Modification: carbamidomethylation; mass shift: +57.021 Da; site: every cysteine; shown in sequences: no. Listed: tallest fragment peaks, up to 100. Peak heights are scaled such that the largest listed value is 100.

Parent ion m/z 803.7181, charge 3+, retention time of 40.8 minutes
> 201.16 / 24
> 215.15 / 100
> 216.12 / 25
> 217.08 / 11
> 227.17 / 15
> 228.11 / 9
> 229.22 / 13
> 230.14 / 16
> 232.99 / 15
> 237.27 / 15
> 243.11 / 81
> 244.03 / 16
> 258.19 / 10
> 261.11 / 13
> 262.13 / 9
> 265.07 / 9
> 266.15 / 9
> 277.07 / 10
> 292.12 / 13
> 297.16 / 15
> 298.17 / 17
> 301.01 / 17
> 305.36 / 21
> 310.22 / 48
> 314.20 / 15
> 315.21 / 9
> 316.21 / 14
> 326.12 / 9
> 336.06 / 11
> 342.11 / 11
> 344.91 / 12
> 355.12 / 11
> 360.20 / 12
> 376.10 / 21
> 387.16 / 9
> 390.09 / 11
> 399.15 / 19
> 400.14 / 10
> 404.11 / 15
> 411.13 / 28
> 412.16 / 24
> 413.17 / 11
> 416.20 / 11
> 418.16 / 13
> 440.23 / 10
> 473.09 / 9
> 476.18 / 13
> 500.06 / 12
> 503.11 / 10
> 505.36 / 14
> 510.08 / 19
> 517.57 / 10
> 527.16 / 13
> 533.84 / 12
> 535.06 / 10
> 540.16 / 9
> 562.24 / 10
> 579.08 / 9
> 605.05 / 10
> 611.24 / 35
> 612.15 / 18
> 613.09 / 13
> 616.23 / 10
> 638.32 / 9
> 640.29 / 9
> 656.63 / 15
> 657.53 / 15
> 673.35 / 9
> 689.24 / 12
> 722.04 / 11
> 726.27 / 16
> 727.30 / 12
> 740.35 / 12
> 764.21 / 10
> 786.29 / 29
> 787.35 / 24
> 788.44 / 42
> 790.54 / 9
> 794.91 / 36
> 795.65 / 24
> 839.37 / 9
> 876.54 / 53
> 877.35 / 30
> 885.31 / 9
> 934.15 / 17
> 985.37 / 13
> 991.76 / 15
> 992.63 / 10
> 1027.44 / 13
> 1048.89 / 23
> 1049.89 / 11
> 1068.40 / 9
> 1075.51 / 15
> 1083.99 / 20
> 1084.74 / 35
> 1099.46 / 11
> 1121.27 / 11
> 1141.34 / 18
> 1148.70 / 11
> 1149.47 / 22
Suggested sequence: LEANDDYFEGRPYLDTVTYK
Assignment confidence: very high, 99%
Formula: C109H157N25O37 | Matched intensity: 30% | Bonds covered: 13 of 19 | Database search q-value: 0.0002 | Protein match: Oligopeptide-binding protein AppA (appA, P42061) | Location: 224-243 | Species: Bacillus subtilis | Residues the ladder does not order: N4-D5, F8-R11, P12-Y13, Y19-K20
Fragment matches: 215.15 = a2, 243.11 = b2, 876.54 = y14 2+, 310.22 = y2, 794.91 = y13 2+, 611.24 = y5, 411.13 = y3, 1083.99 = y18 2+, 510.08 = y4, 612.15 = y5 isotope, 934.15 = y15 2+, 726.27 = y6, 314.20 = b3, 1099.46 = y9, 1148.70 = y19 2+, 839.37 = y7

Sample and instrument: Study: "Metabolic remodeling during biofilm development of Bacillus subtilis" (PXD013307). Organism of origin: Bacillus subtilis subsp. subtilis NCIB 3610 = ATCC 6051 = DSM 10. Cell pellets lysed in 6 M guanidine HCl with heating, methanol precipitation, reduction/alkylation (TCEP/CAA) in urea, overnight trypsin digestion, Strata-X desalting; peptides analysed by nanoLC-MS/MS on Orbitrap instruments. Sample conditions: strain: NCIB 3610; material: pellicle biofilm cells; time: 28 h. Cleaved with trypsin. Precursor fragmentation: HCD. The fragment scans are low resolution (about ±0.5 m/z).